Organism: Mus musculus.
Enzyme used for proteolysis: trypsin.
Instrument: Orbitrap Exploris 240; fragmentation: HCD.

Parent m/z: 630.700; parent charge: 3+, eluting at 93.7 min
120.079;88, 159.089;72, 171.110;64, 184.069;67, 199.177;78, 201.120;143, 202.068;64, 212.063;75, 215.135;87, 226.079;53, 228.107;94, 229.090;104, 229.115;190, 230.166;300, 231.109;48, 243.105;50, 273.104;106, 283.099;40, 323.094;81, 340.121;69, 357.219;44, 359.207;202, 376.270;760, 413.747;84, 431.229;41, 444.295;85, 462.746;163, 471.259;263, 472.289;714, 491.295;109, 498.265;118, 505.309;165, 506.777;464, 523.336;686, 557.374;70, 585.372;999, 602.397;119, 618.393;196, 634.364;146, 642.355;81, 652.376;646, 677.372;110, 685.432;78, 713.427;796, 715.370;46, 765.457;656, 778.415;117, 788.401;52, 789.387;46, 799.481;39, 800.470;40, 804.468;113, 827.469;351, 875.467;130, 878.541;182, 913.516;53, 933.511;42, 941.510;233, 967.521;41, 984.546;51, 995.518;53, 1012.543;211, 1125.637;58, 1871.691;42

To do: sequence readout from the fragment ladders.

Precursor (3+) at m/z 630.700: neutral mass 1889.078 Da.

Beginning at water plus a proton (19.018), read the y ions from the C-terminus:
y1 376.270: +357.252 = K(+229.16)
y2 523.336: +147.066 = F
y3 652.376: +129.040 = E
y4 765.457: +113.081 = L/I
y5 878.541: +113.084 = L/I
Intact peptide (MH+) less the final y ion: 1011.54 = an open gap

b series read N-terminus first; origin at a proton (1.007):
b1 359.207: +358.200 = E with the terminal +229.16
b2 472.289: +113.082 = L/I
b3 585.372: +113.083 = L/I
b4 713.427: +128.055 = Q
b5 827.469: +114.042 = N
b6 941.510: +114.041 = N
b7 1012.543: +71.033 = A
b8 1125.637: +113.094 = L/I

The peptide (tmt)-ELLQNNALLEFK(tmt) is the match, with a theoretical mass of 1889.103 Da. The mass differences alone cannot distinguish L from I.

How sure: high, 99%
Peak annotations: imm F (120.08), internal NN (229.09), whole tag (230.17), internal QN (243.11), b(1) (359.21), y(1) (376.27), a(2) (444.30), b(2) (472.29), y(2) (523.34), a(3) (557.37), b(3) (585.37), y(3)-H2O (634.36), y(3) (652.38), a(4) (685.43), b(4) (713.43), y(4) (765.46), b(5) (827.47), y(5) (878.54), a(6) (913.52), b(6) (941.51), a(7) (984.55), b(7)-NH3 (995.52), b(7) (1012.54), b(8) (1125.64)